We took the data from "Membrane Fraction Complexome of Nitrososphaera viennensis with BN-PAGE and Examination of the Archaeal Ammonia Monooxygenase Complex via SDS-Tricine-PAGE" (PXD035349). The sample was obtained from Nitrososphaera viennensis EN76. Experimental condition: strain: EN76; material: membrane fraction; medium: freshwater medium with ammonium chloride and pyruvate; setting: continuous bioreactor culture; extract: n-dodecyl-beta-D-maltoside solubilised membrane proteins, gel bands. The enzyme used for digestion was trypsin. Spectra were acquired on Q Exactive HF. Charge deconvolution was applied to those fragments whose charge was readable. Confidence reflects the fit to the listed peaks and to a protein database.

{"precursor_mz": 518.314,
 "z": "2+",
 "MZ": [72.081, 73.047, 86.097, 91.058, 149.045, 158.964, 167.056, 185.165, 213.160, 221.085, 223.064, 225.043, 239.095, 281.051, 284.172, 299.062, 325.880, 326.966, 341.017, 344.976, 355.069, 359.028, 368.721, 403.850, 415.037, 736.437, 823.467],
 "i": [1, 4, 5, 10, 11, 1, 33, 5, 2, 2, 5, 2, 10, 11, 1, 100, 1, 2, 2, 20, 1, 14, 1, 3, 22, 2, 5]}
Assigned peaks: 284.17 (y2+), 736.44 (y6+), 368.72 (y6++), 823.47 (y7+), 213.16 (b2+), 185.17 (a2+), 72.08 (imm(V)), 86.10 (imm(L/I))
Sequences that fit:
  IVSPEILHK: 90%
PTMs: none
Chemical formula: C48H82N12O13
Share of listed intensity explained: 8%
Cleavages seen: 3 of 8
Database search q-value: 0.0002
Source protein: CoA-binding protein (NVIE_003120, A0A060HMT2)
Protein positions: 64-72
Precursor neutral mass: 1034.613 Da